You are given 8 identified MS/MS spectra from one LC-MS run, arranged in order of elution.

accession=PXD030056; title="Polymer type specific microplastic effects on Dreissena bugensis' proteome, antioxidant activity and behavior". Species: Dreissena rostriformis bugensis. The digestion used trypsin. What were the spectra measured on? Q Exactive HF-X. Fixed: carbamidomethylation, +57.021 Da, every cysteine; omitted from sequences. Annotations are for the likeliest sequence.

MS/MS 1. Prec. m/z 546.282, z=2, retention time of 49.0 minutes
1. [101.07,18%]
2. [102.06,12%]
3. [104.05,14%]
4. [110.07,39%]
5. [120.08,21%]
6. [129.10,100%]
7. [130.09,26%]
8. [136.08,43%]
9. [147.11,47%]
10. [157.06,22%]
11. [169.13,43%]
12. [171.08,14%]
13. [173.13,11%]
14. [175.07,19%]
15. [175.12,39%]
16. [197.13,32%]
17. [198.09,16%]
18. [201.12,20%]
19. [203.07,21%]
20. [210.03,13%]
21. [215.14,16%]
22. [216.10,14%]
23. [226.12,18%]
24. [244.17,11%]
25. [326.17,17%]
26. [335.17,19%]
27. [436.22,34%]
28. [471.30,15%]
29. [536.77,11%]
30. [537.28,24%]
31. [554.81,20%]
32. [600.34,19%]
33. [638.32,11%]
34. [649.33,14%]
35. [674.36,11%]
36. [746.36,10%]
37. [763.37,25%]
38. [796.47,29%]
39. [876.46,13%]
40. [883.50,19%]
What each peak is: 147.11 y1 | 335.17 y3 | 436.22 y4 | 649.33 y6 | 763.37 y7 | 876.46 y8 | 216.10 b2 | 129.10 y1-H2O | 130.09 y1-NH3 | 198.09 b2-H2O | 101.07 a1 | 537.28 prec-H2O²⁺ | 104.05 imm. M
Peptide: QSINNVTGMK
P(correct): 99%
Could also be: nothing close

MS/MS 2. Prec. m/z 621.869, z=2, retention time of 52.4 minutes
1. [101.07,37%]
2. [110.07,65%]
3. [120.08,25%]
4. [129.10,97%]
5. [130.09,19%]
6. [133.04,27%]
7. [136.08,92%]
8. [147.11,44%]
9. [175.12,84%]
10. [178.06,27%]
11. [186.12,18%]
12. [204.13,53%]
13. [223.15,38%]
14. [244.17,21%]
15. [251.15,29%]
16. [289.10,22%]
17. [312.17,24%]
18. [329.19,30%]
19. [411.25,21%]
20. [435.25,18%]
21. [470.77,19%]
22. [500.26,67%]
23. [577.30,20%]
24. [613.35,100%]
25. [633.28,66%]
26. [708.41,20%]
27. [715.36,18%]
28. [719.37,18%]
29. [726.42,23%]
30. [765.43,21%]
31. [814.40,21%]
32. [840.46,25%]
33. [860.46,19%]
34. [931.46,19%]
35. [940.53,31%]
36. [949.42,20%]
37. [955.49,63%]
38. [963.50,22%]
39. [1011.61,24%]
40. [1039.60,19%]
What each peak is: 147.11 y1 | 204.13 y2 | 435.25 b7²⁺ | 940.53 b8 | 470.77 b8²⁺ | 1039.60 b9 | 129.10 y1-H2O | 130.09 y1-NH3 | 186.12 y2-H2O | 1011.61 a9 | 613.35 prec-NH3²⁺ | 101.07 imm. Q | 120.08 imm. F
Peptide: LFRPVQQAVGK
P(correct): 90%
Could also be: nothing close

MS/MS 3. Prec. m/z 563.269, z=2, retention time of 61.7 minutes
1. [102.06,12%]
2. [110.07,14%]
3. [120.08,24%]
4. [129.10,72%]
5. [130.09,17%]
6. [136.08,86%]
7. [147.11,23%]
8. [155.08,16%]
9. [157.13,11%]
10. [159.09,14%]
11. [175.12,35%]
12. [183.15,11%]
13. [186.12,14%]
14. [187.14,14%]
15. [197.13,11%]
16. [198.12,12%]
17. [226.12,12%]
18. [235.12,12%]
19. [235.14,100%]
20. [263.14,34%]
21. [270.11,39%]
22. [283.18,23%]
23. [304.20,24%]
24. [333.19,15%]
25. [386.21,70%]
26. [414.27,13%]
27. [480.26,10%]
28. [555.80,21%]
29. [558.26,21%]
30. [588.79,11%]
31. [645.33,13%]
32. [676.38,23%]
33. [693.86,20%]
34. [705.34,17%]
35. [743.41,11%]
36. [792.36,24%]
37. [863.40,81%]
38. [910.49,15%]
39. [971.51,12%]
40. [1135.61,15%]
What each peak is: 175.12 y1 | 386.21 y4 | 558.26 y6 | 705.34 y7 | 792.36 y8 | 863.40 y9 | 263.14 b2 | 235.14 a2 | 155.08 internal-GP | 270.11 internal-DGP | 120.08 imm. F | 136.08 imm. Y
Peptide: YVASFGDGPGR
P(correct): 99%
Could also be: nothing close

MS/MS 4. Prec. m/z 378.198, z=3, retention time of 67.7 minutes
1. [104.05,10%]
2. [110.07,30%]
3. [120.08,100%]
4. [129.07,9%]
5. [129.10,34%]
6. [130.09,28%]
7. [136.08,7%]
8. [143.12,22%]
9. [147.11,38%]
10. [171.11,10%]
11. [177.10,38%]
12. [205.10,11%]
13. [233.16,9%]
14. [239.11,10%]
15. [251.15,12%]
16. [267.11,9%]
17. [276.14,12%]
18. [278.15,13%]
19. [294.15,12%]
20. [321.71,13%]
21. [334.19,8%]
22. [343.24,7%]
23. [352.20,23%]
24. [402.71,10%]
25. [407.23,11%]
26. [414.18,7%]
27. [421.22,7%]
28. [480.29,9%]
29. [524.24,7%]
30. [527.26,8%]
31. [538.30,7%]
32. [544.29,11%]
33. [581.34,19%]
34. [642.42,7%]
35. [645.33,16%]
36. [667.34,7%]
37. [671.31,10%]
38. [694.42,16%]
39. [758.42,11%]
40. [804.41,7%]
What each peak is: 147.11 y1 | 278.15 y2 | 538.30 y4 | 667.34 y5 | 804.41 y6 | 402.71 y6²⁺ | 129.07 b2 | 129.10 y1-H2O | 130.09 y1-NH3 | 239.11 internal-HE-CO | 251.15 internal-LH | 267.11 internal-HE | 414.18 internal-HEF | 527.26 internal-LHEF | 104.05 imm. M | 110.07 imm. H | 120.08 imm. F
Peptide: AGSLHEFLMK
P(correct): 99%
Could also be: nothing close
Probably co-isolated: VAGFLTHLM(+15.99)K/3 at m/z 378.21, with 171.11 b2 | 294.15 y2 | 407.23 y3 | 544.29 y4 | 645.33 y5 | 758.42 y6

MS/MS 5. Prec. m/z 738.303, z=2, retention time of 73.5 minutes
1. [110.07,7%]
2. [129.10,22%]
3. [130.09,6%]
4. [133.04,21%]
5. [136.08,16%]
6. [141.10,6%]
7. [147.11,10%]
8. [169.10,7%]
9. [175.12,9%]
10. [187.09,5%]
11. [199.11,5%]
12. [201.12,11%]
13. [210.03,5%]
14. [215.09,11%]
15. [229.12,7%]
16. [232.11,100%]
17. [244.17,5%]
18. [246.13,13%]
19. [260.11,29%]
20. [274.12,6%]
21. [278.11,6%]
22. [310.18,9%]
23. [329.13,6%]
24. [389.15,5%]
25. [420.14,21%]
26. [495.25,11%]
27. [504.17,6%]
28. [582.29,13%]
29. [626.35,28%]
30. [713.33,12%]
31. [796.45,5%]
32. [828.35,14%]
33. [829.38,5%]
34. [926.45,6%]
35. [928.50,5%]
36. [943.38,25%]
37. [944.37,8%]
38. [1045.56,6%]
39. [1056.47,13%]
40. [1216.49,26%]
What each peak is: 147.11 y1 | 310.18 y2 | 495.25 y4 | 582.29 y5 | 713.33 y6 | 828.35 y7 | 943.38 y8 | 1056.47 y9 | 1216.49 y10 | 260.11 b2 | 420.14 b3 | 129.10 y1-H2O | 130.09 y1-NH3 | 133.04 a1 | 232.11 a2 | 201.12 internal-LD-CO | 229.12 internal-LD | 246.13 internal-CL-CO | 274.12 internal-CL | 389.15 internal-CLD | 504.17 internal-CLDD | 136.08 imm. Y
Peptide: CVCLDDMSGQYK
P(correct): 99%
Could also be: nothing close

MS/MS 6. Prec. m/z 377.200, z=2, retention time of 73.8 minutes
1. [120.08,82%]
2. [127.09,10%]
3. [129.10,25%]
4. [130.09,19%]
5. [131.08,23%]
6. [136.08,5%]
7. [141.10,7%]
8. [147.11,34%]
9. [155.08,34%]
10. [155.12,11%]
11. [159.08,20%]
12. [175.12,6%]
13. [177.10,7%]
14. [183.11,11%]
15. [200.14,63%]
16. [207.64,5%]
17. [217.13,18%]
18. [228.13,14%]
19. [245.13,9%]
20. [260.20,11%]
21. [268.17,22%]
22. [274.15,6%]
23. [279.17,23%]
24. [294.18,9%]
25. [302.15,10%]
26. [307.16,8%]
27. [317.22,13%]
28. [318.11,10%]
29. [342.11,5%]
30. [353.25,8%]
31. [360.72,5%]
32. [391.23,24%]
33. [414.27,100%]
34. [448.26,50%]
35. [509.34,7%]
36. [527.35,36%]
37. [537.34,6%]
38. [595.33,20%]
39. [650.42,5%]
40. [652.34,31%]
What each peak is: 147.11 y1 | 294.18 y2 | 391.23 y3 | 448.26 y4 | 595.33 y5 | 652.34 y6 | 159.08 b2 | 129.10 y1-H2O | 130.09 y1-NH3 | 131.08 a2 | 302.15 internal-FGP | 120.08 imm. F
Peptide: TGFGPFK
P(correct): 99%
Could also be: nothing close

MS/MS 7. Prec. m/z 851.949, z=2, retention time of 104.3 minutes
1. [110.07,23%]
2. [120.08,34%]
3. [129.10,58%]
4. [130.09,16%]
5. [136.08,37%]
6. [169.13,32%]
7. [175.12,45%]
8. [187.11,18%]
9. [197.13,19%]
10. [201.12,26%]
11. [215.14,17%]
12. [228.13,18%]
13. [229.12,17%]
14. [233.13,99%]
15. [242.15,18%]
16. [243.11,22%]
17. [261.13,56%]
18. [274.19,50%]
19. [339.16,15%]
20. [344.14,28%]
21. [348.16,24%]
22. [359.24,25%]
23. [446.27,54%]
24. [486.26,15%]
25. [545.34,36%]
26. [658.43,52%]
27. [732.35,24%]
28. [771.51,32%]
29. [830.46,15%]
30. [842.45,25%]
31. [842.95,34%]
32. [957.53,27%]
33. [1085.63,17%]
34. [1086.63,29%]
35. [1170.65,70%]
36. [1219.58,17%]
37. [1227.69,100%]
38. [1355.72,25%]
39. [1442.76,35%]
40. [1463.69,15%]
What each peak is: 175.12 y1 | 446.27 y4 | 545.34 y5 | 658.43 y6 | 771.51 y7 | 1170.65 y11 | 1227.69 y12 | 1355.72 y13 | 1442.76 y14 | 261.13 b2 | 348.16 b3 | 197.13 b2-CH4SO | 233.13 a2 | 842.95 prec-H2O²⁺ | 201.12 internal-IS | 215.14 internal-TI
Peptide: M(+15.99)ISQGPGNMILVGTIR
P(correct): 99%
Could also be: nothing close

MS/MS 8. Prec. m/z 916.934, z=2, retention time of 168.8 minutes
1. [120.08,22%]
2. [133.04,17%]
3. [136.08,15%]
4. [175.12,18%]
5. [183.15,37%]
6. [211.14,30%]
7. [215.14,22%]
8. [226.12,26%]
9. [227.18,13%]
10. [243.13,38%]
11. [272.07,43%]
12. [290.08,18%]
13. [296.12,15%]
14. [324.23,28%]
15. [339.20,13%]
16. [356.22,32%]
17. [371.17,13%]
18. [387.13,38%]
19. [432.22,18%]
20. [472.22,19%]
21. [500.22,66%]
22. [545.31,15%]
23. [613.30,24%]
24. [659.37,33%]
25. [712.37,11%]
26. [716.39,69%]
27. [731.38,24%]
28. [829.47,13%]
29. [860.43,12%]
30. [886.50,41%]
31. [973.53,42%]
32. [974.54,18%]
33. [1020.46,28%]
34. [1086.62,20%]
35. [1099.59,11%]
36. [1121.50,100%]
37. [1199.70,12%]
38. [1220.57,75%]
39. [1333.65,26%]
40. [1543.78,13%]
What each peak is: 175.12 y1 | 432.22 y3 | 545.31 y4 | 731.38 y5 | 860.43 y6 | 1020.46 y7 | 1121.50 y8 | 1220.57 y9 | 1333.65 y10 | 1543.78 y12 | 290.08 b2 | 387.13 b3 | 500.22 b4 | 613.30 b5 | 712.37 b6 | 272.07 b2-H2O | 472.22 a4 | 183.15 internal-PL-CO | 211.14 internal-PL | 227.18 internal-LL | 324.23 internal-PLL | 371.17 internal-CPL | 133.04 imm. C(cam)
Peptide: (+42.01)-SCPLLVTCEWLQER
P(correct): 99%
Could also be: nothing close